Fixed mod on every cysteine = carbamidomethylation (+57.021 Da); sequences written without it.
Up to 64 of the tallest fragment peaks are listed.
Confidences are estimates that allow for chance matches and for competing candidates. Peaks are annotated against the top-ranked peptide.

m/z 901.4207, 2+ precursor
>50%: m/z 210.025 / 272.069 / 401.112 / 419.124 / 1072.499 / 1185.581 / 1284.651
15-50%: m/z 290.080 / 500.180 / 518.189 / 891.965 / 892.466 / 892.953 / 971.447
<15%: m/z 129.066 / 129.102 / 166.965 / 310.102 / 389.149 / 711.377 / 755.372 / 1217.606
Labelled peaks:
755.37,y6
971.45,y8 +TD
1072.50,y9 +T
1185.58,y10 +L
1284.65,y11 +V
290.08,b2 +EC
419.12,b3 +E
518.19,b4 +V
129.10,y1-H2O
272.07,b2-H2O
401.11,b3-H2O
500.18,b4-H2O
389.15,internal-CEV
Possible peptides:
1. ECEVVLTTDSQYVMK: almost certain
Modifications: only the fixed ones; Molecular formula: C76H124N18O28S2; Monoisotopic mass: 1800.8274 Da; Precursor error: -0.3 ppm; Intensity explained: 76%; Backbone bonds with an ion: 7 of 14; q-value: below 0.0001; Protein: Ribonuclease HI (rnhA, Q88FF5); Position in protein: 62-76; Protein's organism: Pseudomonas putida

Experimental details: The biological material was derived from Pseudomonas putida KT2440. Cells grown in M9 glucose + casamino acids to mid-log (OD580 ~1.0); whole-cell proteome trypsin digested; label-free LC-MS/MS on Agilent 1200 nanoLC with LTQ Orbitrap XL; MaxQuant/Perseus quantification. Sample details: strain: PaW85 (KT2440 isogenic); material: whole cells; genotype: rluA deletion; medium: M9 glucose + casamino acids; time: mid-log phase. The protease here was trypsin. Measured on LTQ Orbitrap XL.